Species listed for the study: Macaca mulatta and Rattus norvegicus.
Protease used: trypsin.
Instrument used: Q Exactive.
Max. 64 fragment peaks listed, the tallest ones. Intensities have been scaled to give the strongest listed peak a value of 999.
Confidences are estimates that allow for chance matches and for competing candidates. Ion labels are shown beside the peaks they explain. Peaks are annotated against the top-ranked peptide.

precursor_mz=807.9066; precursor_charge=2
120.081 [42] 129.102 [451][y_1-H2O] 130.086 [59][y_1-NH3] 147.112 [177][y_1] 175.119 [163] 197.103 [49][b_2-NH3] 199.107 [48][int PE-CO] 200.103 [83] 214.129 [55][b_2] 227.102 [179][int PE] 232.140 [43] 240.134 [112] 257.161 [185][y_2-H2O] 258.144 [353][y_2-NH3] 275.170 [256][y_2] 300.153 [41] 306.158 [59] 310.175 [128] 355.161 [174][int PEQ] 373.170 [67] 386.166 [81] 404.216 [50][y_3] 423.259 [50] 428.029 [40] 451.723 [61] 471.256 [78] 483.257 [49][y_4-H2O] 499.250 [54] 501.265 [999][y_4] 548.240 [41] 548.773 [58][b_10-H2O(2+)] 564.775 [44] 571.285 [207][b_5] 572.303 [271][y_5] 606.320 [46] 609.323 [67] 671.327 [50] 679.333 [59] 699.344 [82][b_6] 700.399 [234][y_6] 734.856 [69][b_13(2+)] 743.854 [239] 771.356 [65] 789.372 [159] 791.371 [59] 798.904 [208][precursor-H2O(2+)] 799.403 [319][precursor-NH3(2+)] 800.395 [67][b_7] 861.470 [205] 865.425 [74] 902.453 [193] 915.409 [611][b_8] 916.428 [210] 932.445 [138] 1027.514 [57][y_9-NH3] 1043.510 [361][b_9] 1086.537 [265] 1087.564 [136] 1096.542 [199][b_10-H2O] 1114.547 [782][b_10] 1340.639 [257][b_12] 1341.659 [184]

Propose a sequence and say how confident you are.
GRDLEQTDKAPEQK [0.99]

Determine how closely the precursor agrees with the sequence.
m/z (calc) = 807.9077; error = -1.4 ppm.